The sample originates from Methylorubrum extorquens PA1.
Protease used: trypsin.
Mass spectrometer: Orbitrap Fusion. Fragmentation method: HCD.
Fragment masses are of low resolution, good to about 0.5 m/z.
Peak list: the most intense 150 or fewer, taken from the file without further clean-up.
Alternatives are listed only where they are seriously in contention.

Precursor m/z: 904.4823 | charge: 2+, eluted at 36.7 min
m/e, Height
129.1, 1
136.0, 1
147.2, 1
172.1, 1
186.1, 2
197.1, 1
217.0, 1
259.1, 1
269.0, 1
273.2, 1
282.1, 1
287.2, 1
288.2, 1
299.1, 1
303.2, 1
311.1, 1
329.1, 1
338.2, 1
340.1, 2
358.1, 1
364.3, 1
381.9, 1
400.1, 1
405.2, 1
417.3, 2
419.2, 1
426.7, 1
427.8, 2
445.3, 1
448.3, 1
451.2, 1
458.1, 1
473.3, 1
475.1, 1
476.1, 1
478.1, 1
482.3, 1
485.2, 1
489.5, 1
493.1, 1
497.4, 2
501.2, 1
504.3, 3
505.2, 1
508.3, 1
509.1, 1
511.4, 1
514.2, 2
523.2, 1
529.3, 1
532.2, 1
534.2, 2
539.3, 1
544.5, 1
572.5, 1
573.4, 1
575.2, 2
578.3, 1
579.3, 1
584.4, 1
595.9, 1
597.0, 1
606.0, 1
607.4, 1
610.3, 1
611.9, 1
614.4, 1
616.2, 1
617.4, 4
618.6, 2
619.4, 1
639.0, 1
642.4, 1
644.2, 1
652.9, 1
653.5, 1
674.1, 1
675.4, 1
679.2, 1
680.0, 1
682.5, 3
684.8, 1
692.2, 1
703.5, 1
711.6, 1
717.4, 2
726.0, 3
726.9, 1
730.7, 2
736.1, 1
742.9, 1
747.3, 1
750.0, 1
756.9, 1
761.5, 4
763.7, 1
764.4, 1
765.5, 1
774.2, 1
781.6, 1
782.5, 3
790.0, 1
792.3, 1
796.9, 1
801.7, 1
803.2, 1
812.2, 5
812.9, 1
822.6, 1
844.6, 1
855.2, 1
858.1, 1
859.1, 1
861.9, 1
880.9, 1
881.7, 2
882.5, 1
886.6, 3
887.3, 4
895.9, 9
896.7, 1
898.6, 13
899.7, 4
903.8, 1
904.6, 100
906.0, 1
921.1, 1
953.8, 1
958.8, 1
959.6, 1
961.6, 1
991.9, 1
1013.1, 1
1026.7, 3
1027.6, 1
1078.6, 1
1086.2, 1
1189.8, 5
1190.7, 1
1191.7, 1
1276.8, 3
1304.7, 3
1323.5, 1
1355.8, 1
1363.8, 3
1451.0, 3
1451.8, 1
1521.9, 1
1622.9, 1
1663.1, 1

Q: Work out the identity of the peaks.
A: 147.2 y1 +K | 303.2 y3 +GV | 417.3 y4 +N | 617.4 y6 +LS | 730.7 y7 +L | 801.7 y8 +A | 898.6 y9 +P | 1026.7 y10 +K | 1189.8 y11 +Y | 1276.8 y12 +S | 639.0 y12^2 | 1363.8 y13 +S | 682.5 y13^2 | 1451.0 y14 +S | 726.0 y14^2 | 1521.9 y15 +A | 761.5 y15^2 | 1622.9 y16 +T | 812.2 y16^2 | 186.1 b2 +GQ | 287.2 b3 +T | 358.1 b4 +A | 445.3 b5 +S | 532.2 b6 +S | 782.5 b8 +SY | 1078.6 b11 +KPA | 1191.7 b12 +L | 1304.7 b13 +L | 129.1 y1-H2O | 269.0 b3-H2O | 340.1 b4-H2O | 764.4 b8-H2O | 765.5 b8-NH3 | 259.1 a3 | 895.9 p-H2O^2 | 136.0 immonium Y | 618.6 y6 isotope | 899.7 y9 isotope | 1027.6 y10 isotope | 1190.7 y11 isotope | 1451.8 y14 isotope

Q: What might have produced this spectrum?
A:
- GQTASSSYKPALLSNGVK	very strong

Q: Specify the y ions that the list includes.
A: y1, y3, y4, y6, y7, y8, y9, y10, y11, y12, y13, y14, y15 and y16.

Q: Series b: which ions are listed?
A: b2, b3, b4, b5, b6, b8, b11, b12 and b13.

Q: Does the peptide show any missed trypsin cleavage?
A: No, none.